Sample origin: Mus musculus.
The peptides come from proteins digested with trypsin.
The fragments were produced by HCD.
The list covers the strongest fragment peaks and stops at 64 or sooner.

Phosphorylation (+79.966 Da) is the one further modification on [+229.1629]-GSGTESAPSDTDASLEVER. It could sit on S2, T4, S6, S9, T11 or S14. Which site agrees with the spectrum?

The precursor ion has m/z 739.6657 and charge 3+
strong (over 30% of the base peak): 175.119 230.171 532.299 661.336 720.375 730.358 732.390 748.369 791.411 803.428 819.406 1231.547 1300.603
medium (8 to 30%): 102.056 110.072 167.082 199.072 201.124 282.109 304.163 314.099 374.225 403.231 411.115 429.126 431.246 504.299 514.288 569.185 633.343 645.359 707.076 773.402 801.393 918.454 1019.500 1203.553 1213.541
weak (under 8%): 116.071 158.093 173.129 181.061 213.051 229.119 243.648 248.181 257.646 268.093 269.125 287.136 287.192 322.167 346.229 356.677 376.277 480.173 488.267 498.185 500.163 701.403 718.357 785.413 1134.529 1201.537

The modification is placed on S9, which gives [+229.1629]-GSGTESAPS[+79.9663]DTDASLEVER. Placement on S9 fits y9 at 1019.500 and y10 at 1134.529; placement on T11 does not. Putting the modification on S9 matches b6 at 748.369 and b7 at 819.406; putting it on S6 does not. Compatible with b5 at 661.336, b6 at 748.369 and b7 at 819.406: S9. Not compatible: T4.

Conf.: 0.99
Fragment annotation:
102.06	imm E
158.09	y1-NH3
173.13	internal SL-CO
175.12	y1
201.12	internal SL
229.12	internal EV
230.17	cleaved tag
287.14	y2-NH3
287.19	b1
304.16	y2
346.23	a2
374.23	b2
403.23	y3
431.25	b3
504.30	a4
514.29	b4-H2O
532.30	b4
633.34	a5
645.36	y5
661.34	b5
720.38	a6
730.36	b6-H2O
732.39	y6
748.37	b6
785.41	y7-H2O
791.41	a7
801.39	b7-H2O
803.43	y7
819.41	b7
918.45	y8
1019.50	y9
1134.53	y10
1203.55	y11-H3PO4
1300.60	y12-H3PO4